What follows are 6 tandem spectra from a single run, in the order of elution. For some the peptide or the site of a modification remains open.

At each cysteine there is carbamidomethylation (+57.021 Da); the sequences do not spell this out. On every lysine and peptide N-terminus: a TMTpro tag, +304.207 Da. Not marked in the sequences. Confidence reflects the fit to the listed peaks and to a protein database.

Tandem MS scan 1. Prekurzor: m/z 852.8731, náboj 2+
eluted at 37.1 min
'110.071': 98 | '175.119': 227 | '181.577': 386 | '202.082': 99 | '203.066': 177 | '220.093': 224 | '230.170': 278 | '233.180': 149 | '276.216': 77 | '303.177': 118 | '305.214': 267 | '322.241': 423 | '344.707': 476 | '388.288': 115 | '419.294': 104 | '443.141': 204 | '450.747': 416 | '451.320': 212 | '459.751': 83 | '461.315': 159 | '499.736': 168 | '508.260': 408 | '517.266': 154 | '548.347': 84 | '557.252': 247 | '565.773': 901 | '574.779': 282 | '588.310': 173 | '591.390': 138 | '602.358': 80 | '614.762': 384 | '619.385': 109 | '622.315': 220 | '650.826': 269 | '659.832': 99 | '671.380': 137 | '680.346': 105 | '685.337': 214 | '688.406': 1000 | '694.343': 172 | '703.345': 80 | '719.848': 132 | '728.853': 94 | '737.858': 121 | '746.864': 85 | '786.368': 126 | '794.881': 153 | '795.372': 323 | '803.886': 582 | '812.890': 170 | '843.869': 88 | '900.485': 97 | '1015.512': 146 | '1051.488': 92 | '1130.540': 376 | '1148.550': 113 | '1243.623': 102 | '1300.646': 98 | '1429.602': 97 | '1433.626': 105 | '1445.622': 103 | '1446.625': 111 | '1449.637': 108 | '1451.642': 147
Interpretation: RSAS[+79.9663]PDDDLGSSN (very high, 99%)
Calculated mass: 1703.7324 Da; Protein: Small acidic protein (Smap, Q9R0P4); Protein's organism: Mus musculus
Matched peaks: 202.082: y2-H2O, 203.066: y2-NH3, 220.093: y2, 305.214: whole tag, 443.141: PDDD internal, 450.747: b6-H3PO4²⁺, 461.315: b1, 499.736: b6²⁺, 508.260: b7-H3PO4²⁺, 548.347: b2, 557.252: b7²⁺, 565.773: b8-H3PO4²⁺, 591.390: a3, 602.358: b3-NH3, 614.762: b8²⁺, 619.385: b3, 622.315: b9-H3PO4²⁺, 650.826: b10-H3PO4²⁺, 688.406: b4-H3PO4, 694.343: b11-H3PO4²⁺, 737.858: b12-H3PO4²⁺, 803.886: precursor-H3PO4²⁺, 843.869: precursor-H2O²⁺, 900.485: b6-H3PO4, 1015.512: b7-H3PO4, 1130.540: b8-H3PO4, 1243.623: b9-H3PO4, 1300.646: b10-H3PO4

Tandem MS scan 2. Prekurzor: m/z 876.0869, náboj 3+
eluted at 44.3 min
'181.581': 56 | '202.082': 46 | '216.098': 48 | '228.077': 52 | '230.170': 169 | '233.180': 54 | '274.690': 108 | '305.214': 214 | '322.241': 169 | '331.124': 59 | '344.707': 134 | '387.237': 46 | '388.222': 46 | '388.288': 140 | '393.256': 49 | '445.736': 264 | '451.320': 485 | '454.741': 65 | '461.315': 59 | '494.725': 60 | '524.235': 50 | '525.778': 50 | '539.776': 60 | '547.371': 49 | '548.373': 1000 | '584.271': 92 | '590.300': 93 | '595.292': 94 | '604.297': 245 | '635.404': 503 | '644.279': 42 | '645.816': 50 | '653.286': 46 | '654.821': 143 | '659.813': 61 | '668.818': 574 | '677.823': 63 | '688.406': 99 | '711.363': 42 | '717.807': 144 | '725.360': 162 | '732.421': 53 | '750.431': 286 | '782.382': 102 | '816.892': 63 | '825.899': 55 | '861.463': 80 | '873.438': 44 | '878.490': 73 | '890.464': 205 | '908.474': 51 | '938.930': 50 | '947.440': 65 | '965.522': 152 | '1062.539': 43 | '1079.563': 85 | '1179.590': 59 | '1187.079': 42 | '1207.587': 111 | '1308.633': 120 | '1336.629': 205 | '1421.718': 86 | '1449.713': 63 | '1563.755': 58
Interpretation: RSAS[+79.9663]SDTSEELNSQDSPK (moderate, 75%); or RS[+79.9663]ASSDTSEELNSQDSPK (very low, 20%)
Protein: Na(+)/H(+) exchange regulatory cofactor NHE-RF1 (Nherf1, P70441); Protein's organism: Mus musculus
Matched peaks under the best match: 202.082: NS internal, 216.098: SQ internal, 274.690: y2²⁺, 305.214: whole tag, 331.124: SQD internal, 344.707: b4-H3PO4²⁺, 388.222: b5-H3PO4²⁺, 445.736: b6-H3PO4²⁺, 451.320: y1, 461.315: b1, 494.725: b6²⁺, 539.776: b8-H3PO4²⁺, 548.373: y2, 604.297: b9-H3PO4²⁺, 635.404: y3, 644.279: b9-H2O²⁺, 653.286: b9²⁺, 668.818: b10-H3PO4²⁺, 688.406: b4-H3PO4, 717.807: b10²⁺, 725.360: b11-H3PO4²⁺, 732.421: y4-H2O, 750.431: y4, 782.382: b12-H3PO4²⁺, 825.899: b13-H3PO4²⁺, 861.463: y5-NH3, 878.490: y5, 890.464: b6-H3PO4, 947.440: b15-H3PO4²⁺, 965.522: y6, 1062.539: y7-NH3, 1079.563: y7, 1207.587: b9-H3PO4, 1336.629: b10-H3PO4, 1449.713: b11-H3PO4, 1563.755: b12-H3PO4

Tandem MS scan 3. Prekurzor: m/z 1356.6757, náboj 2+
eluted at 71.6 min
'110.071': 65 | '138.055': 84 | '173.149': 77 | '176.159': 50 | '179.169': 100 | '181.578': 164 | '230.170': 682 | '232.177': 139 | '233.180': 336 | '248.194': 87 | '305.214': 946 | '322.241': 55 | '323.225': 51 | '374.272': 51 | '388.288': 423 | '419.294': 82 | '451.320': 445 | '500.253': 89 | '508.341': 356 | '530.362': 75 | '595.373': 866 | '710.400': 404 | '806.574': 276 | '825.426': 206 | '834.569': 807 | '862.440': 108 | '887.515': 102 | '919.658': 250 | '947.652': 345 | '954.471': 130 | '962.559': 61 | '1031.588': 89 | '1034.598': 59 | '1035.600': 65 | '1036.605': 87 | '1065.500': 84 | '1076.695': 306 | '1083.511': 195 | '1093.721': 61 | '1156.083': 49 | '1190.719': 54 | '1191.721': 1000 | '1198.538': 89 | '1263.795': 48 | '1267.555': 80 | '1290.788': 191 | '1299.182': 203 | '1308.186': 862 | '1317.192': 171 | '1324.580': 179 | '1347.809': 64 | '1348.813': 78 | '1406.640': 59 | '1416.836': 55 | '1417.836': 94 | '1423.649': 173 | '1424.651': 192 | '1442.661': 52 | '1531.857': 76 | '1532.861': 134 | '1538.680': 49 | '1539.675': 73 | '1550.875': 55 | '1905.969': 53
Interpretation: PKIEDVGS[+79.9663]DEEDDSGK (very high, 99%)
Calculated mass: 2711.3360 Da; Protein: Heat shock protein HSP 90-beta (Hsp90ab1, P11499); Protein's organism: Mus musculus
Matched peaks: 305.214: whole tag, 374.272: a1, 451.320: y1, 508.341: y2, 595.373: y3, 710.400: y4, 806.574: a2, 825.426: y5, 834.569: b2, 919.658: a3, 947.652: b3, 954.471: y6, 1065.500: y7-H2O, 1076.695: b4, 1083.511: y7, 1191.721: b5, 1198.538: y8, 1267.555: y9-H3PO4, 1290.788: b6, 1324.580: y10-H3PO4, 1347.809: b7, 1348.813: b7 isotope, 1416.836: b8-H3PO4, 1423.649: y11-H3PO4, 1424.651: y11-H3PO4 isotope, 1531.857: b9-H3PO4, 1532.861: b9-H3PO4 isotope, 1538.680: y12-H3PO4, 1539.675: y12-H3PO4 isotope

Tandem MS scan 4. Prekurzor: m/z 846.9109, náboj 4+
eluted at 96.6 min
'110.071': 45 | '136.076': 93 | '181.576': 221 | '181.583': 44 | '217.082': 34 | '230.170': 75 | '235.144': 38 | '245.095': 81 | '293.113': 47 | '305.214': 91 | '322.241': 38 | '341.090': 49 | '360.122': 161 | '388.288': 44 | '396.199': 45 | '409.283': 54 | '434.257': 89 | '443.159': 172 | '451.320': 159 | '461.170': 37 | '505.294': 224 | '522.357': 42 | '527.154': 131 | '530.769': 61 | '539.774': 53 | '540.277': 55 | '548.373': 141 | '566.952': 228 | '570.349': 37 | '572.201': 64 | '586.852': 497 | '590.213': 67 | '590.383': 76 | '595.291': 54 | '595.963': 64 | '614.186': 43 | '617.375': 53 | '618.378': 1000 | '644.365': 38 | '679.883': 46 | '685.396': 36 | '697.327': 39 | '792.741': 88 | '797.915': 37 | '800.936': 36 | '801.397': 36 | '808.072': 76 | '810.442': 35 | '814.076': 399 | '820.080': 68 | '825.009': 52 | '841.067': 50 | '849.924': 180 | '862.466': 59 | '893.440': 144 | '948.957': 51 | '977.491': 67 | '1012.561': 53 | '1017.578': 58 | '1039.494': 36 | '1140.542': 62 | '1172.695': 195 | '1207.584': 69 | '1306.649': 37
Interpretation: EALPM[+15.9949]DTEVYESPY[+79.9663]ADPEEIRPK at M+1 (very high, 98%)
Calculated mass: 3382.6177 Da; Protein: Tyrosine-protein kinase SYK (Syk, P48025); Protein's organism: Mus musculus
Matched peaks: 136.076: imm Y, 217.082: DT internal, 245.095: PM[+15.9949] internal, 293.113: YE internal, 305.214: whole tag, 341.090: PY[+79.9663] internal, 360.122: PM[+15.9949]D internal, 409.283: y4²⁺, 434.257: b1, 451.320: y1, 461.170: PM[+15.9949]DT internal, 505.294: b2, 527.154: PY[+79.9663]AD internal, 548.373: y2, 566.952: y11³⁺, 586.852: y7²⁺, 590.213: PM[+15.9949]DTE internal, 590.383: a3, 595.963: y12³⁺, 618.378: b3, 644.365: y8²⁺, 679.883: y9²⁺, 801.397: y10²⁺, 849.924: y11²⁺, 862.466: b5, 893.440: y12²⁺, 948.957: y13-H2O²⁺, 977.491: b6, 1039.494: y14²⁺, 1172.695: y7, 1207.584: b8, 1306.649: b9

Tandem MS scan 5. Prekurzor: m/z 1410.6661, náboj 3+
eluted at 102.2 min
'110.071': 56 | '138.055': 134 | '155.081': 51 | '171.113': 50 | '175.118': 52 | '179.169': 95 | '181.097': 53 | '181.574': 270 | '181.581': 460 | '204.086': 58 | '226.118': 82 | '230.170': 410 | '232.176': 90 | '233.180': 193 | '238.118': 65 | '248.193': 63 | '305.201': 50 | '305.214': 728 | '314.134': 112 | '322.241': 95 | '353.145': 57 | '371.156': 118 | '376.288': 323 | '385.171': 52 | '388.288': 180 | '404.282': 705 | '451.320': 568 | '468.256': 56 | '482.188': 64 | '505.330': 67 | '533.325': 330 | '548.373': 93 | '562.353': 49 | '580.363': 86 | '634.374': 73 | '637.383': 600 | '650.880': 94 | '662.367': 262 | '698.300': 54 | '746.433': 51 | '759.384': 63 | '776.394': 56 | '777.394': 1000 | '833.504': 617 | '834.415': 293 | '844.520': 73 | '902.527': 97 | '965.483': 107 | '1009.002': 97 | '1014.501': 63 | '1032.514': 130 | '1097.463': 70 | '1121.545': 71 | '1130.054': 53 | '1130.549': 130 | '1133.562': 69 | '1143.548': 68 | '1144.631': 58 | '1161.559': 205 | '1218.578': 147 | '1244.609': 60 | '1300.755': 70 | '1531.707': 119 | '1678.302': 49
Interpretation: VEEDGPTEGPTDILDQNSPQCEDREIS[+79.9663]PVGEK at M+1 (very high, 99%)
Calculated mass: 4227.9652 Da; Protein: Leucine-rich repeat flightless-interacting protein 1 (Lrrfip1, Q3UZ39); Protein's organism: Mus musculus
Matched peaks: 155.081: GP internal, 226.118: PQ internal, 305.214: whole tag, 314.134: PTD internal, 371.156: DGPT internal, 376.288: a1, 385.171: GPTE internal, 404.282: b1, 451.320: y1, 505.330: a2, 533.325: b2, 562.353: y2-H2O, 580.363: y2, 634.374: a3, 637.383: y3, 650.880: y9-H3PO4²⁺, 662.367: b3, 759.384: b4-H2O, 777.394: b4, 833.504: y5, 834.415: b5, 902.527: y6-H3PO4, 965.483: y14-H3PO4²⁺, 1009.002: y15-H3PO4²⁺, 1014.501: b7-H2O, 1032.514: b7, 1130.054: y17-H3PO4²⁺, 1130.549: y17-H3PO4²⁺ isotope, 1133.562: a8, 1143.548: b8-H2O, 1161.559: b8, 1218.578: b9, 1300.755: y9-H3PO4, 1531.707: b12

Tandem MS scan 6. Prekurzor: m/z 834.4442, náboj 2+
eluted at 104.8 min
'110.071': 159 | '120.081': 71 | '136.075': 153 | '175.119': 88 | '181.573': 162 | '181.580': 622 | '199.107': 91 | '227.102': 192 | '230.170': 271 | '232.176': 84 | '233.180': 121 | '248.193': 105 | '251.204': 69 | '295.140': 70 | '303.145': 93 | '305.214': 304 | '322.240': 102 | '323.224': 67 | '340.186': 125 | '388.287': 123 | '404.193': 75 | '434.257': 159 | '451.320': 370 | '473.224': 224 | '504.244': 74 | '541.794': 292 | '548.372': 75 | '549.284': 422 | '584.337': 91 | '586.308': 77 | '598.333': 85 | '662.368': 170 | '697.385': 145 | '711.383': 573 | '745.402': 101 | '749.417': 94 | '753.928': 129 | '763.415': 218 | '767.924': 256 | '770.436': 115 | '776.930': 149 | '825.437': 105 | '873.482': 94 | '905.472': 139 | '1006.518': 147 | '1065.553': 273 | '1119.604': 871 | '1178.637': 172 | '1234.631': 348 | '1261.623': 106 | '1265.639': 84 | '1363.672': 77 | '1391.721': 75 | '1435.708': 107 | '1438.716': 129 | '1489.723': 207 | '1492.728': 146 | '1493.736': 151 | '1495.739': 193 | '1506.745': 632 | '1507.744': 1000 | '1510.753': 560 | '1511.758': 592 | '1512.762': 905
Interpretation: EDITYRLPELD (very high, 99%)
Calculated mass: 1666.8739 Da; Protein: Unconventional myosin-IXb (Myo9b, Q9QY06); Protein's organism: Mus musculus
Matched peaks: 136.075: imm Y, 305.214: whole tag, 340.186: LPE internal, 434.257: b1, 473.224: y4, 541.794: b6²⁺, 549.284: b2, 586.308: y5, 598.333: b7²⁺, 662.368: b3, 711.383: b9²⁺, 745.402: b4-H2O, 763.415: b4, 767.924: b10²⁺, 825.437: precursor-H2O²⁺, 905.472: y7, 1006.518: y8, 1065.553: b6-NH3, 1119.604: y9, 1178.637: b7-NH3, 1234.631: y10

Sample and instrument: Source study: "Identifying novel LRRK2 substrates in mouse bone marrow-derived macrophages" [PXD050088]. Source organism: Mus musculus. The study asks how the Parkinson's disease-linked LRRK2 G2019S variant, and a kinase-dead D1994A mutant, change LRRK2 substrate phosphorylation in mouse bone marrow-derived macrophages after lysosomal damage. Wild-type and mutant macrophages, untreated or treated with LLOMe, were compared by TMTpro 16-plex proteomics and phosphoproteomics with four replicates per condition. Recorded for this sample: material: bone marrow-derived macrophages. Enzyme used for proteolysis: trypsin. Fragment spectra were generated by HCD and measured on Orbitrap Eclipse.